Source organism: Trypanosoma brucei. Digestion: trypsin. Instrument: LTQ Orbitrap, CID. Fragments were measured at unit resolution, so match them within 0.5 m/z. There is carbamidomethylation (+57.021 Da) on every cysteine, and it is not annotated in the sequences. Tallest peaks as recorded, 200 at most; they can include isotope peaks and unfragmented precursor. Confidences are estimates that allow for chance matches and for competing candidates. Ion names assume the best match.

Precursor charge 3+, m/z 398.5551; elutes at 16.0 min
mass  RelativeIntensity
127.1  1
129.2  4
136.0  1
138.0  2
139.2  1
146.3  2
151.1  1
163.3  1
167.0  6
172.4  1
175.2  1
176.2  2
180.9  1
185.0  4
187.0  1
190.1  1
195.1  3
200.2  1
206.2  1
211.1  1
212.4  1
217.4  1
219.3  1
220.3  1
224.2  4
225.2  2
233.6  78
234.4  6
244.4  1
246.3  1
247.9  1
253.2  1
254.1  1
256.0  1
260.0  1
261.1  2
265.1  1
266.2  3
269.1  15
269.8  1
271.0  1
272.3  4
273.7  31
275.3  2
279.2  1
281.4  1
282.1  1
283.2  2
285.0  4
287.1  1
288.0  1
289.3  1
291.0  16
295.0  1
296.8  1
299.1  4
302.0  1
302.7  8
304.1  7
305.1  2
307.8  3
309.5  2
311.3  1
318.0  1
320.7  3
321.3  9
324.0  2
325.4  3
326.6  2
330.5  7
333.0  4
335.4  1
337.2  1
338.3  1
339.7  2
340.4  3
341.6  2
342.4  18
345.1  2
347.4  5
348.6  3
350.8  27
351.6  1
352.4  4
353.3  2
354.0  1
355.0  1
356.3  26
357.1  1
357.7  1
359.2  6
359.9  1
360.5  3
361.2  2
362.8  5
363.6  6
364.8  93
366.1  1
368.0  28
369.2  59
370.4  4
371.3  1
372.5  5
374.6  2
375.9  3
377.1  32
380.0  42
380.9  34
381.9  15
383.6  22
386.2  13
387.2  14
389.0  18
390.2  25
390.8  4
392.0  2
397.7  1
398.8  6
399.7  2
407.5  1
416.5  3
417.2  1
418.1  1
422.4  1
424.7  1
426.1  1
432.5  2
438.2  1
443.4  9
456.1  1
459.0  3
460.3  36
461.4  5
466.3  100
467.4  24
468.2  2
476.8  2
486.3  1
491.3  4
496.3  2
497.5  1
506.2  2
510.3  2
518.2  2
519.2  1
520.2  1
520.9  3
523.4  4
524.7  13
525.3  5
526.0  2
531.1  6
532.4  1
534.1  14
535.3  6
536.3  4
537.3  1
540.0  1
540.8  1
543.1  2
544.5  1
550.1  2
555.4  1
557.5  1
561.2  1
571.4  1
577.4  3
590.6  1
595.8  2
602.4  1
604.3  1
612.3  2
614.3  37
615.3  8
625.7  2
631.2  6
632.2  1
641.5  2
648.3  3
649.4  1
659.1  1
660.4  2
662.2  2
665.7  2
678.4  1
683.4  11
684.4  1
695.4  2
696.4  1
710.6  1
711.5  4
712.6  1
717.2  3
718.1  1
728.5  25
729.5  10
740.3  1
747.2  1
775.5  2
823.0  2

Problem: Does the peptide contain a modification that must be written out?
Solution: Yes (oxidation on M2).

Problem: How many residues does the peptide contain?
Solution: 11 residues long.

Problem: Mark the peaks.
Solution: y3 = 369.2 | y4 = 466.3 | y4 2+ = 233.6 | y5 2+ = 291.0 | y7 2+ = 368.0 | b4 = 460.3 | b6 = 614.3 | b7 = 728.5 | b7 2+ = 364.8 | a3 = 361.2 | y3 isotope = 370.4 | b4 isotope = 461.4 | y4 isotope = 467.4 | b6 isotope = 615.3 | b7 isotope = 729.5

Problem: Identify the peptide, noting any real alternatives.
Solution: KM(ox)LAPGNPPPR
Confidence in the match: 0.98
Competing matches: none found

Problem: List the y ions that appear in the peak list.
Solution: y3, y4, y5 and y7.

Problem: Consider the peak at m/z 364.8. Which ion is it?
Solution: The peak at m/z 364.8 is the ion b7 2+, which here means the first 7 residues (KMLAPGN), charge 2+.

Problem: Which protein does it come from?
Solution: Flagellum targeting protein kharon1 (Tb10.6k15.1500, Q38A80), residues 156 to 166.